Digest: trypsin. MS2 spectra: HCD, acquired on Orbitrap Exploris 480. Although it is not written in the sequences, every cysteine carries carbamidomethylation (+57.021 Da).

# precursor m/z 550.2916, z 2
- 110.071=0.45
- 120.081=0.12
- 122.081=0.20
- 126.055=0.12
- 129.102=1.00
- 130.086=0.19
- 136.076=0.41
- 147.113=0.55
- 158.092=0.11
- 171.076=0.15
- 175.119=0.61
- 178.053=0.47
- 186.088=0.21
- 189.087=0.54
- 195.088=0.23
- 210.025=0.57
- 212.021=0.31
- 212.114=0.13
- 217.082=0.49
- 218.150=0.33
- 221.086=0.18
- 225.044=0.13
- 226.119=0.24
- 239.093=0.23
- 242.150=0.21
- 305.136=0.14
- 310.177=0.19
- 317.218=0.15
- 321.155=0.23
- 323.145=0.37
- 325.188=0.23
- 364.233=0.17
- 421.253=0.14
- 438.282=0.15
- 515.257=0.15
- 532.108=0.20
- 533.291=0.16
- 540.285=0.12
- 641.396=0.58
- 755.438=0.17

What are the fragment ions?
147.113 -> y1+ +K, 218.150 -> y2+ +A, 317.218 -> y3+ +V, 641.396 -> y6+ +PQV, 755.438 -> y7+ +N, 217.082 -> b2+ +SE, 129.102 -> y1-H2O+, 130.086 -> y1-NH3+, 189.087 -> a2+, 325.188 -> int PQV

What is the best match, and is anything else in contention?
SEQNPQVVAK [confident]

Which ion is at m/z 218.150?
Identity of m/z 218.150: y2+ - the last 2 residues (AK), charge 1+.

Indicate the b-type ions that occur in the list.
b2.

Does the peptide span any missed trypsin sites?
There are none.